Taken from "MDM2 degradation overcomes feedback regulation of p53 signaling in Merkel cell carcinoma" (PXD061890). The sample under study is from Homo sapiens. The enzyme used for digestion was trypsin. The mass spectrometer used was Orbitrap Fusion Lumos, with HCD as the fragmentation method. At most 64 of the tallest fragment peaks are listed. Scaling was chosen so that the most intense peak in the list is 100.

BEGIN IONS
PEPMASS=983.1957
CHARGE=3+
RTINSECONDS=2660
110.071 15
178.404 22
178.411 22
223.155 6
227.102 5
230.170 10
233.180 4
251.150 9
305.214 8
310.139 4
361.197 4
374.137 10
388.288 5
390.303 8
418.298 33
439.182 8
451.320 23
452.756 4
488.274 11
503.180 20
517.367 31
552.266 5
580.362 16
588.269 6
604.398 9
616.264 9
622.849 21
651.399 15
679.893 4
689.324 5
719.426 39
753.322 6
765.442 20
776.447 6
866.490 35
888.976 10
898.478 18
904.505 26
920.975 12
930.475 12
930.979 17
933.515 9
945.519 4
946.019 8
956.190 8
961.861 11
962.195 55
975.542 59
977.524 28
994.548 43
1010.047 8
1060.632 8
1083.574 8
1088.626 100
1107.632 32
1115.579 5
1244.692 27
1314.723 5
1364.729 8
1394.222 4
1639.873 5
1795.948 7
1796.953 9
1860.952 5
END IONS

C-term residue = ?
K = lysine.

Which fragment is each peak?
[(110.07, "imm. H"), (223.16, "int IH-CO"), (227.10, "int PE"), (251.15, "int IH"), (305.21, "whole tag"), (374.14, "int PEM(+15.99)"), (390.30, "a1"), (418.30, "b1"), (451.32, "y1"), (503.18, "int PEM(+15.99)E"), (517.37, "b2"), (580.36, "y2"), (604.40, "b3"), (616.26, "int PEM(+15.99)EI"), (622.85, "y8++"), (651.40, "y3"), (719.43, "b4"), (753.32, "int PEM(+15.99)EIH"), (765.44, "y4"), (776.45, "b5"), (866.49, "y5"), (898.48, "y13-CH4SO++"), (904.51, "b6"), (920.98, "b14++"), (930.48, "y13++"), (930.98, "y13++ iso1"), (961.86, "parent-CH4SO+++"), (975.54, "b7"), (977.52, "b15++"), (994.55, "y6"), (1060.63, "a8"), (1088.63, "b8"), (1107.63, "y7"), (1244.69, "y8"), (1314.72, "b10"), (1795.95, "y13-CH4SO"), (1796.95, "y13-CH4SO iso1")]

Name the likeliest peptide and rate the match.
(+304.21)-LVSDGQALPEM(+15.99)EIHLQTNAEK(+304.21)
Probability correct: 99%

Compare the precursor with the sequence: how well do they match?
The calculated m/z comes out at 983.1945, for an error of +1.2 ppm.

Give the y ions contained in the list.
y1, y2, y3, y4, y5, y6, y7, y8 and y13.

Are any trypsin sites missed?
The peptide contains none.